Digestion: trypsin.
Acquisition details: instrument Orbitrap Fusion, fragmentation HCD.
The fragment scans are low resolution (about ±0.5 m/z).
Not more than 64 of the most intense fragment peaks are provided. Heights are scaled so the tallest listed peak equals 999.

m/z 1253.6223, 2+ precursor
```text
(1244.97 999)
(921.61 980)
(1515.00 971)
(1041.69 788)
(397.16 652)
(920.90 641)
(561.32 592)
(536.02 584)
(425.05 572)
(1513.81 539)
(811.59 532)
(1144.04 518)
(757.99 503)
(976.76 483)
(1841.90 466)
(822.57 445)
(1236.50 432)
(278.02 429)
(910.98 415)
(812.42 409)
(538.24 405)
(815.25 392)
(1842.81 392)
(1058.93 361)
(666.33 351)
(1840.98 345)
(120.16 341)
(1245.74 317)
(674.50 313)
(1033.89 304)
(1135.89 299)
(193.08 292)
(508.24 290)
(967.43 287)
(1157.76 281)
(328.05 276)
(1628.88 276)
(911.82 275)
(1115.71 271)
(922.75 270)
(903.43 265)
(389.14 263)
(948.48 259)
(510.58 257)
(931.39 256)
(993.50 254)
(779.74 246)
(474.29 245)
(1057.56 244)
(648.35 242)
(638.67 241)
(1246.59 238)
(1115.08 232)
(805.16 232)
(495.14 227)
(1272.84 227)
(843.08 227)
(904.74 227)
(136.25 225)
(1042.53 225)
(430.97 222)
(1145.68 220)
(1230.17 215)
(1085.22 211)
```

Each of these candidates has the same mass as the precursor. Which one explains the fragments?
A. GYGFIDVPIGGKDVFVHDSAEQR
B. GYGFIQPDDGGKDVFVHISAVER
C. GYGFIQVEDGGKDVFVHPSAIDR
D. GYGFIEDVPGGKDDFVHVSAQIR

B, which is GYGFIQPDDGGKDVFVHISAVER.

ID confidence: 99%
Identified fragments: 1244.97 [prec-H2O 2+]; 1041.69 [y(19) 2+]; 397.16 [a(4)]; 920.90 [y(17) 2+]; 561.32 [y(5)]; 425.05 [b(4)]; 1513.81 [y(14)]; 811.59 [y(7)]; 1144.04 [y(21) 2+]; 1841.90 [y(17) 13C]; 278.02 [b(3)]; 538.24 [b(5)]; 815.25 [y(15) 2+]; 666.33 [b(6)]; 1840.98 [y(17)]; 120.16 [imm F]; 674.50 [y(6)]; 193.08 [a(2)]; 1628.88 [y(15)]; 993.50 [b(9)]; 474.29 [y(4)]; 1057.56 [y(9)]; 648.35 [b(6)-H2O]; 1115.08 [y(20) 2+]; 136.25 [imm Y]